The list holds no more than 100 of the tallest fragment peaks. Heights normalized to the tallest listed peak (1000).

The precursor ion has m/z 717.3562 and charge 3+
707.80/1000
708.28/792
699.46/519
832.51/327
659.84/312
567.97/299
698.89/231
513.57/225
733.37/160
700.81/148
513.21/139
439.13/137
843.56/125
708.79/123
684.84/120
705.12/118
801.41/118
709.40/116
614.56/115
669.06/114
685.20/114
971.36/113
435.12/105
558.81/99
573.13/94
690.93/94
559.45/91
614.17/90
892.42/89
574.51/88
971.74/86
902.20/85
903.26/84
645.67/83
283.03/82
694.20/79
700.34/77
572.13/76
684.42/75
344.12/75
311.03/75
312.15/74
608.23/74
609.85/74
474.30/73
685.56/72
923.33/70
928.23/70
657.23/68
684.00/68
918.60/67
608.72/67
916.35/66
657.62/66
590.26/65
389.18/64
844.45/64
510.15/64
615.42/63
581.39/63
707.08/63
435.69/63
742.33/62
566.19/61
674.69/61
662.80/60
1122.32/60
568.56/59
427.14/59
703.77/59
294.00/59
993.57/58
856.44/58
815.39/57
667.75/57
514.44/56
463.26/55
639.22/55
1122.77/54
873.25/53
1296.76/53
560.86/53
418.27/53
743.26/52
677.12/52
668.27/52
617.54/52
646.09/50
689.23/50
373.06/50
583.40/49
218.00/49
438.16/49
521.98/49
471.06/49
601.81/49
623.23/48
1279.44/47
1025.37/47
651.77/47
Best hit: ENHPSVEVVGGNVVC(cam)VQQAK
Match probability: 90%
PTMs: carbamidomethylation on C15
Monoisotopic mass: 2149.0586 Da
Error: -5.5 ppm
Share of listed intensity explained: 12%
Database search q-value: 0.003
Observed mass: 2149.047 Da
Order taken from the database: E1-S5, V6-V8, V9-V13, Q17-K20
Matched peaks: {"b5++": 283.03, "y4": 474.30, "y5": 573.13, "b13++": 659.84, "b14-NH3++ or b14-H2O++": 700.81, "y6": 733.37, "y7": 832.51, "b8": 892.42}

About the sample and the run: Species: Prymnesium parvum. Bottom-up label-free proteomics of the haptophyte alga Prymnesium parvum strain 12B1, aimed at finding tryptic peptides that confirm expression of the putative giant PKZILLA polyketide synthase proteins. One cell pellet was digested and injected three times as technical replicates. Sample conditions: strain: 12B1; material: lyophilized cell pellet; extract: tryptic peptides (urea/SDS lysate). The digestion used trypsin. The instrument was Orbitrap Fusion, and the fragmentation method was CID. The fragment scans are low resolution (about ±0.5 m/z).